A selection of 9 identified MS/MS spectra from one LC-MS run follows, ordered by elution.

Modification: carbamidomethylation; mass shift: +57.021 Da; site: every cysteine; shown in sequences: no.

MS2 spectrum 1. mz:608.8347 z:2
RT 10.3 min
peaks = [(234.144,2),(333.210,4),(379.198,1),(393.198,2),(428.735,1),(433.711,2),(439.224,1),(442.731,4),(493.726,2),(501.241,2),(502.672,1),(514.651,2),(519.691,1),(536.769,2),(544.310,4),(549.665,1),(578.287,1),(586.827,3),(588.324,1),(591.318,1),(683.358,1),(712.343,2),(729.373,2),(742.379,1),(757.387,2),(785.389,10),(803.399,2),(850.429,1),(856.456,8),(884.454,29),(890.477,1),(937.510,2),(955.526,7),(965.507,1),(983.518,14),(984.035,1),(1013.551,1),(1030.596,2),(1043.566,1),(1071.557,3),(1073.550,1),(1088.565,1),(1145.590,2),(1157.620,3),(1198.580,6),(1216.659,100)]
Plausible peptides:
1. EGGRTVGAGVVSK (0.99)
Fragment annotation:
234.144  y2
333.210  y3
393.198  b9++
442.731  b10++
501.241  b5
544.310  y12++
757.387  a9
785.389  b9
856.456  a10
884.454  b10
955.526  a11
965.507  b11-H2O
983.518  b11
1030.596  y11
1216.659  parent

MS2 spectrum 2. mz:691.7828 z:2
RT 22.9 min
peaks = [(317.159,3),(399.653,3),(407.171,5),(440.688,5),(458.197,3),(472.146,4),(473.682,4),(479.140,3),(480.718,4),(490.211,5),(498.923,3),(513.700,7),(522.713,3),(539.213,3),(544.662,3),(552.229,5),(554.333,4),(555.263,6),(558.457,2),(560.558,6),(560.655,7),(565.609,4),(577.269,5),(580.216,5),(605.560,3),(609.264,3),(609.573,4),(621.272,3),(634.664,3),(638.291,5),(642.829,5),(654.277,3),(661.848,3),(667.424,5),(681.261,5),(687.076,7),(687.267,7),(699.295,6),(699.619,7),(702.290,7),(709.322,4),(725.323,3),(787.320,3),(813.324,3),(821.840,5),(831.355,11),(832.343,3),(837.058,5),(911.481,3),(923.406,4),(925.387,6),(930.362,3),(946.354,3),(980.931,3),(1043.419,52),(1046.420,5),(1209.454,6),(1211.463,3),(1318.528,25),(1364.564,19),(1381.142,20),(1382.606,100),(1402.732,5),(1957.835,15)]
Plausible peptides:
1. (-17.03)-QIDPDEM(+15.99)GDHAR (0.90)
Fragment annotation:
407.171  y7-H2O++
473.682  y8++
513.700  y9-NH3++
552.229  b5
555.263  y5
681.261  b6
702.290  y6
813.324  y7-H2O
831.355  y7
946.354  y8
1043.419  y9

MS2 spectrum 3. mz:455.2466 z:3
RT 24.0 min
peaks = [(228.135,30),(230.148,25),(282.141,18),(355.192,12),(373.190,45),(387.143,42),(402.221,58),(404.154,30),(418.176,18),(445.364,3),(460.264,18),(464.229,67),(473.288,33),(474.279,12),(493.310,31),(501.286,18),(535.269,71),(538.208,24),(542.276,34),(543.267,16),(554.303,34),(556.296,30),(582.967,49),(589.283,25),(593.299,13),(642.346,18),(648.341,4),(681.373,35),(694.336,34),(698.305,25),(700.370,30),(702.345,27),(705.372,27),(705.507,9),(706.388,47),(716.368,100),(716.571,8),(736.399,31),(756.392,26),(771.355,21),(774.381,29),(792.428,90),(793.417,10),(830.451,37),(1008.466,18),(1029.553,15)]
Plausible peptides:
1. KLCVASGIAESTK (0.99)
Fragment annotation:
230.148  y2-H2O
373.190  internal LCV
402.221  b3
418.176  internal CVAS
464.229  y4
473.288  a4
501.286  b4
535.269  y5
554.303  b5-H2O
648.341  y6
705.372  y7
716.368  b7
774.381  y8-H2O
1029.553  b10

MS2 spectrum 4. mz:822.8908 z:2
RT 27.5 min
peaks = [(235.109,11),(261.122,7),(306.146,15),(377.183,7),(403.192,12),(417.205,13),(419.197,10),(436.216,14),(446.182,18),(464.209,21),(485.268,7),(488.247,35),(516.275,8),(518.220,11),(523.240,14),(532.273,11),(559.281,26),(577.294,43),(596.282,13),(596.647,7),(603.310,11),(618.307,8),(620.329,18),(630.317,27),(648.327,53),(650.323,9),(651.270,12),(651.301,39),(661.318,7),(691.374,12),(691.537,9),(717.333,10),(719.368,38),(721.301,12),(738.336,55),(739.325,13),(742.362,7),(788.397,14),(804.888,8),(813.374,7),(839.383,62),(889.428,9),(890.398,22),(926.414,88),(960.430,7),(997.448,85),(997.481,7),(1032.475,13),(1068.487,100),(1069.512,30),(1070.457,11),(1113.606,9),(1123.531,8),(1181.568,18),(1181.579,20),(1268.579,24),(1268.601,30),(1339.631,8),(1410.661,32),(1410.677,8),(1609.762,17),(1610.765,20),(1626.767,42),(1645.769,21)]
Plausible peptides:
1. AYAASLAASTSGASSSSR (0.99)
Fragment annotation:
235.109  b2
306.146  b3
377.183  b4
436.216  y4
464.209  b5
523.240  y5
559.281  b6-H2O
577.294  b6
630.317  b7-H2O
648.327  b7
651.301  y7
661.318  y15-H2O++
691.374  a8
719.368  b8
721.301  y8-NH3
738.336  y8
788.397  b9-H2O
839.383  y9
889.428  b10-H2O
926.414  y10
997.448  y11
1068.487  y12
1181.579  y13
1268.601  y14
1339.631  y15
1410.677  y16

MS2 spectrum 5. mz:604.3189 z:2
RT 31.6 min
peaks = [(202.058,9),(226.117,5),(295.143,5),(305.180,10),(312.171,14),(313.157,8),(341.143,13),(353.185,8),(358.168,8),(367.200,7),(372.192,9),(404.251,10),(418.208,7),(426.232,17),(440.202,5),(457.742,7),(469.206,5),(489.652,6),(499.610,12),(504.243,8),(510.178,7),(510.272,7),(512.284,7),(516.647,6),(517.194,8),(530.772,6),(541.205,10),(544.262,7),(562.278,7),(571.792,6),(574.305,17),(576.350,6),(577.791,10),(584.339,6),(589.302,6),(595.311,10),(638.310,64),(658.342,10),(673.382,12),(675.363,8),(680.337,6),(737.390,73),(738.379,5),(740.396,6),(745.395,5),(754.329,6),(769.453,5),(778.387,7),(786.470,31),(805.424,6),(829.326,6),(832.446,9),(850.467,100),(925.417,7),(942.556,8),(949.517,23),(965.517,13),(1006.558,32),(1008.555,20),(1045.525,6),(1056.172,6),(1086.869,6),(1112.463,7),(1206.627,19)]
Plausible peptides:
1. SNGVLVSM(+15.99)VTGK (0.99)
Fragment annotation:
305.180  y3
341.143  b4-NH3
358.168  b4
404.251  y4
595.311  parent-H2O++
638.310  y6
673.382  y7-CH4SO
737.390  y7
740.396  b8-CH4SO
786.470  y8-CH4SO
832.446  y8-H2O
850.467  y8
942.556  y10-CH4SO
1006.558  y10

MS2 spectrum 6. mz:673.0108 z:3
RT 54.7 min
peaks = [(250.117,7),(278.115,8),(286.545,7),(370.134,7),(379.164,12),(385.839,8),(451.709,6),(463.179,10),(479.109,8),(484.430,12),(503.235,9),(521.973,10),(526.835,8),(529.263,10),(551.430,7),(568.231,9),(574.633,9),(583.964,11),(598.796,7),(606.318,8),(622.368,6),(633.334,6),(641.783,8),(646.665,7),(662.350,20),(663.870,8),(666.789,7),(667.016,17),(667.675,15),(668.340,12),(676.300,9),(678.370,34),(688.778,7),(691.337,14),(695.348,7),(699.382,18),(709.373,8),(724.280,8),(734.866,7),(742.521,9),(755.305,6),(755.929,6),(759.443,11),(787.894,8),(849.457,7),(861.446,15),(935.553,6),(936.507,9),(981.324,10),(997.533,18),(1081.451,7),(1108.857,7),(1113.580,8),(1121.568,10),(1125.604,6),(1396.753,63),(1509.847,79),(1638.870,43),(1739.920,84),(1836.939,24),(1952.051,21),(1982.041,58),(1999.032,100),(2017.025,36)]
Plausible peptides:
1. YNTEIASLQHTAGNITGVK (0.90)
Fragment annotation:
250.117  a2
278.115  b2
379.164  b3
667.016  parent-H2O+++
759.443  y8
861.446  y17-H2O++
997.533  y10
1125.604  y11
1396.753  y14
1509.847  y15
1638.870  y16
1739.920  y17
1836.939  y18-NH3

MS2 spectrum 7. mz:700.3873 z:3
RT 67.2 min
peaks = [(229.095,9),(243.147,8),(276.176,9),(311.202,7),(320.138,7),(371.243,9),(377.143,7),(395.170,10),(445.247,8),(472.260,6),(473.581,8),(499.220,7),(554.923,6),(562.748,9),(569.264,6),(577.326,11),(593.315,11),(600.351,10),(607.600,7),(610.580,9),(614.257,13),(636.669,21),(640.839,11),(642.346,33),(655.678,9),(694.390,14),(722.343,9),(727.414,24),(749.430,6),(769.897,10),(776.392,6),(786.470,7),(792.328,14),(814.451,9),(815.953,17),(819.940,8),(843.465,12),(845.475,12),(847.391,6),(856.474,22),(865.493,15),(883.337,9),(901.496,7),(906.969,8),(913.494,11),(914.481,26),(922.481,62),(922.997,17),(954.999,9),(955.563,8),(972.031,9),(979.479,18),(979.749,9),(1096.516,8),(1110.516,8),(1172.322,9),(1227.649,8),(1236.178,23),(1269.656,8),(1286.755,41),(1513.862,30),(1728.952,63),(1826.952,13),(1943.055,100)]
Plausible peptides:
1. GVVDTNNLSLNVSREILQK (0.90)
Fragment annotation:
569.264  b6-NH3
600.351  y10++
694.390  parent-H2O+++
786.470  y6
814.451  y14++
856.474  y7-NH3
913.494  y16-H2O++
922.481  y16++
955.563  y8-NH3
972.031  y17++
1110.516  b11-NH3
1286.755  y11
1513.862  y13
1728.952  y15
1826.952  y16-NH3
1943.055  y17

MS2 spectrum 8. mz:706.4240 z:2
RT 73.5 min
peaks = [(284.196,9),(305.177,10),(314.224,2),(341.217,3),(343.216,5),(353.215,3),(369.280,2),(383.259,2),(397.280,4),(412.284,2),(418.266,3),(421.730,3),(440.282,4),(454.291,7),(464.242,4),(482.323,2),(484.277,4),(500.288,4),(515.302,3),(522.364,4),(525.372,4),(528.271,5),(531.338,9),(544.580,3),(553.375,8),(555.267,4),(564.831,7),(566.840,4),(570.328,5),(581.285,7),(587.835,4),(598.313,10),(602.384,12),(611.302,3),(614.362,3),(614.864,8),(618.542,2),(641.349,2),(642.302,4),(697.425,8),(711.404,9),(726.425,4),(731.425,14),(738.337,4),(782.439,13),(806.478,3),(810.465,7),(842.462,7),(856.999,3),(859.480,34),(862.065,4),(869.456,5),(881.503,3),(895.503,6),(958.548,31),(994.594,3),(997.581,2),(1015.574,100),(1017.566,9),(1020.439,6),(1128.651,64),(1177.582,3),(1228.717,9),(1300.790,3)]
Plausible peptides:
1. IAVLGVQEALLASK (0.99)
Fragment annotation:
284.196  b3
305.177  y3
341.217  internal AVLG
397.280  b4
418.266  y4
421.730  y8-NH3++
454.291  b5
525.372  a6
531.338  y5
553.375  b6
564.831  y11++
602.384  y6
614.362  y12++
697.425  parent-H2O++
731.425  y7
810.465  b8
842.462  y8-NH3
859.480  y8
881.503  b9
958.548  y9
994.594  b10
997.581  y10-H2O
1015.574  y10
1128.651  y11

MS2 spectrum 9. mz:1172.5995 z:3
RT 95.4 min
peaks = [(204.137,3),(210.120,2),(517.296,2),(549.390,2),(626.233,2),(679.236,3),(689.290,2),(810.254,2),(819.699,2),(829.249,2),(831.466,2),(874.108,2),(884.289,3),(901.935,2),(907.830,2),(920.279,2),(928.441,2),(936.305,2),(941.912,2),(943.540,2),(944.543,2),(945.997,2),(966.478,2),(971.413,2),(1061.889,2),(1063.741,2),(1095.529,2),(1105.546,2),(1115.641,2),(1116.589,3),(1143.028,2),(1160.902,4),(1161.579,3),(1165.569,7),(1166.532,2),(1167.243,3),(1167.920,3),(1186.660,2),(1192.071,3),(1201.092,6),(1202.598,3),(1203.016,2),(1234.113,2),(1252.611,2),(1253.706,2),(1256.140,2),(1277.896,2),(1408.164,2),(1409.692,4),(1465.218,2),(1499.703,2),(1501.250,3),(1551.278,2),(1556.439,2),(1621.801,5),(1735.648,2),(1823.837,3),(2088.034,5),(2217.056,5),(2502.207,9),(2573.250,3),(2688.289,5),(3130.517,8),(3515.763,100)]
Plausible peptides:
1. AGVIGVSEDVVRADCVSSQGTELATALELAEIAGK (0.90)
Fragment annotation:
204.137  y2
210.120  b3-H2O
517.296  y5
943.540  y9
944.543  y9 iso1
1115.641  y11
1165.569  b23++
1186.660  y12
1192.071  b24-H2O++
1201.092  b24++
1253.706  b13
1501.250  y29-H2O++
1551.278  y30-NH3++
2088.034  b21
2217.056  b22
2502.207  b25
2573.250  b26

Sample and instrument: Proteins were digested with trypsin. The mass spectrometer was timsTOF Pro.